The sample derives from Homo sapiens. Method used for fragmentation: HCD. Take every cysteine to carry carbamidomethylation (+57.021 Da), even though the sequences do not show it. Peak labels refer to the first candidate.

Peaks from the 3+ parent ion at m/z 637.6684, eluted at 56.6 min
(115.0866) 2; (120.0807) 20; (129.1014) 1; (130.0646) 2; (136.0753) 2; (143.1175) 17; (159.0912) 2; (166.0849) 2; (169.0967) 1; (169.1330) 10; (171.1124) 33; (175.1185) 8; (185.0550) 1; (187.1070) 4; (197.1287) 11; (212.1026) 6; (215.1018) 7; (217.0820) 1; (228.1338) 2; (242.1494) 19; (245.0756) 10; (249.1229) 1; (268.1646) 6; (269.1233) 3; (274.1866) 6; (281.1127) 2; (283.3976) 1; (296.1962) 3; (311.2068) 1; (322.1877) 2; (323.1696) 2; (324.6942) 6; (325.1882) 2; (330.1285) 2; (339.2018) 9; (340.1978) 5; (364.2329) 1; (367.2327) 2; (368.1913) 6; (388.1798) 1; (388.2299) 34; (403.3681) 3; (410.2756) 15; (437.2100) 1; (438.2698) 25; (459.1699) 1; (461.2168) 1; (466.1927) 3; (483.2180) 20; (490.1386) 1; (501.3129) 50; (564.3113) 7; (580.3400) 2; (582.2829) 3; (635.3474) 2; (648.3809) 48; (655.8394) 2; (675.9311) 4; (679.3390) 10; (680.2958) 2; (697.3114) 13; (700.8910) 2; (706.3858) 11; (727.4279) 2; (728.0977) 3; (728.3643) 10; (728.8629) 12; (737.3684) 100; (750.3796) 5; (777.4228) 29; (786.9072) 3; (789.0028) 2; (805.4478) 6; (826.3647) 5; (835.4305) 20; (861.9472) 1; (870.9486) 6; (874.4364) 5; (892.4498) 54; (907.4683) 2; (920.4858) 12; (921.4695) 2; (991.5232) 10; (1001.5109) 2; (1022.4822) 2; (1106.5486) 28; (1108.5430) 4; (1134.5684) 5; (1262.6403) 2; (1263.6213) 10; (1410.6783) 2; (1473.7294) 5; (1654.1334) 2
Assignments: 175.1185 [y1]; 274.1866 [y2]; 388.2299 [y3]; 501.3129 [y4]; 648.3809 [y5]; 324.6942 [y5++]; 777.4228 [y6]; 892.4498 [y7]; 991.5232 [y8]; 1106.5486 [y9]; 1262.6403 [y11]; 1473.7294 [y13]; 737.3684 [y13++]; 786.9072 [y14++]; 835.4305 [y15++]; 870.9486 [y16++]; 171.1124 [b2]; 242.1494 [b3]; 339.2018 [b4]; 438.2698 [b5]; 706.3858 [b8]; 805.4478 [b9]; 920.4858 [b10]; 1134.5684 [b12]; 1263.6213 [b13]; 1410.6783 [b14]; 874.4364 [y7-H2O]; 728.3643 [y13-H2O++]; 861.9472 [y16-H2O++]; 143.1175 [a2]; 311.2068 [a4]; 410.2756 [a5]; 169.0967 [internal AP]; 169.1330 [internal PV-CO]; 187.1070 [internal VD-CO]; 197.1287 [internal PV]; 212.1026 [internal PN]; 215.1018 [internal VD]; 217.0820 [internal DE-CO]; 228.1338 [internal IN]; 245.0756 [internal DE]; 268.1646 [internal APV]; 269.1233 [internal PNG]; 330.1285 [internal DVD]; 368.1913 [internal VPNG]; 459.1699 [internal DVDE]; 483.2180 [internal PNGVD]; 564.3113 [internal PVPNGV]; 582.2829 [internal PNGVDV]; 120.0807 [imm F]; 728.8629 [y13-H2O++ isotope]
ID: GLAPVPNGVDVDEFINVR (confidence 0.99)
Modified residues: none | Formula: C85H135N23O27 | Calculated mass: 1909.9898 Da | Mass error: -3.3 ppm | Intensity explained: 87% | Bonds covered: 15 of 17 | Source protein: Cadherin-8 (CDH8, P55286) | Taxon: Homo sapiens | Precursor neutral mass: 1909.983 Da | Order taken from the database: G1-L2, P6-N7